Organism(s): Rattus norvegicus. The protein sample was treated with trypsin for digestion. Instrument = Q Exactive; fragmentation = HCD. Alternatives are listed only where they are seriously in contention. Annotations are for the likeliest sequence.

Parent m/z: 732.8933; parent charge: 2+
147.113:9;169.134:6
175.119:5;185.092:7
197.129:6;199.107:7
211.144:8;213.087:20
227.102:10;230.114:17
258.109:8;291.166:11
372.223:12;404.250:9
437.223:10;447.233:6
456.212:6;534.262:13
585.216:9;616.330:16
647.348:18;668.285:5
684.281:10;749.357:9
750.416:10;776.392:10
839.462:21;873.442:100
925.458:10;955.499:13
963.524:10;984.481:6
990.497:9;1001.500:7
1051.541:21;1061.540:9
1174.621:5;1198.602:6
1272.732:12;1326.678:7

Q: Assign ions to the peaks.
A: 616.330 (b11++), 291.166 (y3), 990.497 (b8), 404.250 (y4), 749.357 (b6), 1061.540 (b9), 147.113 (y1), 1174.621 (b10)

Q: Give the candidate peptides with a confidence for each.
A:
- RNLYSDLQALGSK [confident]
Likely co-fragmented peptide: VGVKPVGSDPDFQPELSGAGSR [z=3] - 175.119 (y1), 447.233 (y5), 534.262 (y6), 647.348 (y7), 776.392 (y8), 839.462 (b9), 873.442 (y9), 1001.500 (y10), 1051.541 (b11), 1198.602 (b12)